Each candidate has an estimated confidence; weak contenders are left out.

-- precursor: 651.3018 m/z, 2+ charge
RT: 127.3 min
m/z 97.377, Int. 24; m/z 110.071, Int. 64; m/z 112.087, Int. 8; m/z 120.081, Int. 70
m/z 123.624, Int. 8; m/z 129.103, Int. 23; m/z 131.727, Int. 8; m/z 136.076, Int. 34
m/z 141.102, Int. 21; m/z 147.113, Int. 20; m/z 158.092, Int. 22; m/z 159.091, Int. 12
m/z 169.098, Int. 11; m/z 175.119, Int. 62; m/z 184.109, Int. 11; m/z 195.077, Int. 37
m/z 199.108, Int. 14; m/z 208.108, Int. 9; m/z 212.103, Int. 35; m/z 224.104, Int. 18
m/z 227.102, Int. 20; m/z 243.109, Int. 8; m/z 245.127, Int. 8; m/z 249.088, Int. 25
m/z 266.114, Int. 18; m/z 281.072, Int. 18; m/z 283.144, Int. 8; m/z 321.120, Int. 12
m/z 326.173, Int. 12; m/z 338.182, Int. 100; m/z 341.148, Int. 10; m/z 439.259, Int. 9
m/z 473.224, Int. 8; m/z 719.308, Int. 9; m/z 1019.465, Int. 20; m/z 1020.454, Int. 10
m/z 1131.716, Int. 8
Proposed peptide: NPAGGGFFTDYR (fair)
Precursor neutral mass: 1300.589 Da
Fragment assignments: 112.087 (imm. R-NH3), 120.081 (imm. F), 136.076 (imm. Y), 141.102 (PA-CO internal), 158.092 (y1-NH3), 169.098 (PA internal), 175.119 (y1), 184.109 (a2), 195.077 (b2-NH3), 212.103 (b2), 243.109 (AGGG internal), 266.114 (b3-NH3), 338.182 (y2), 1019.465 (y9)

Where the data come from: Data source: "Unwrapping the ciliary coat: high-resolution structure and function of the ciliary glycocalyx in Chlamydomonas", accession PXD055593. Sample source (organism): Chlamydomonas reinhardtii. Experimental condition: strain: M32; genotype: wild type; material: isolated cilia. The sample was digested using trypsin. Measured on Q Exactive HF (HCD).